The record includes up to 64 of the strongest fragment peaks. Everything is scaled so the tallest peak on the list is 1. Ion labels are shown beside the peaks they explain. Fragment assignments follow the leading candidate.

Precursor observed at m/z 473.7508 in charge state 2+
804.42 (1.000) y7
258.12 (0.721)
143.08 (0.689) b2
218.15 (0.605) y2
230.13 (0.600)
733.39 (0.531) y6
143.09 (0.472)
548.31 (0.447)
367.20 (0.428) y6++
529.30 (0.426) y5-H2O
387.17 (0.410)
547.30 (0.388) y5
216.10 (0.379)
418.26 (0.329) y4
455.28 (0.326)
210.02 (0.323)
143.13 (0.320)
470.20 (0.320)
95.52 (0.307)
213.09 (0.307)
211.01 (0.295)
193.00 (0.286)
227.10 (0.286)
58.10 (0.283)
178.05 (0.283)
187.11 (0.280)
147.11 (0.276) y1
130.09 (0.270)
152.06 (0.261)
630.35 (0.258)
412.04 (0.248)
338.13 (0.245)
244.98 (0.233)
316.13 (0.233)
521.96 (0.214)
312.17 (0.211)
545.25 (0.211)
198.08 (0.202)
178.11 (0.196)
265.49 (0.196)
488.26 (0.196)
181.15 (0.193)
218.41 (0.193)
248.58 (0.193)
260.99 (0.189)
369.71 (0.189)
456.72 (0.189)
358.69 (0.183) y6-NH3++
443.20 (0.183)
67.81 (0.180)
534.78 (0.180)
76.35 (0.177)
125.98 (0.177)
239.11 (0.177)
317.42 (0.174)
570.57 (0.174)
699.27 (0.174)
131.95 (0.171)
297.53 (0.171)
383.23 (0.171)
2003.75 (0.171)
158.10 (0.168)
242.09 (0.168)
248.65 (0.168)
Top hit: AAAWETVAK [very strong]
Mods: none; Elemental formula: C43H67N11O13; Theoretical neutral mass: 945.4920 Da; Precursor mass error: -5.2 ppm; Protein: Endonuclease/exonuclease/phosphatase domain-containing protein (CHLRE_07g330900v5, A0A2K3DJY3); Residues: 31-39

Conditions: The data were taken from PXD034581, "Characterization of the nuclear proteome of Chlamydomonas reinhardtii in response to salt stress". The sample was prepared from Chlamydomonas reinhardtii. Sample conditions: strain: CC-503 cw92 mt+; material: cells; extract: nuclear proteins; medium: TAP medium; time: 24 h. The digest was prepared with trypsin. Which instrument? maXis.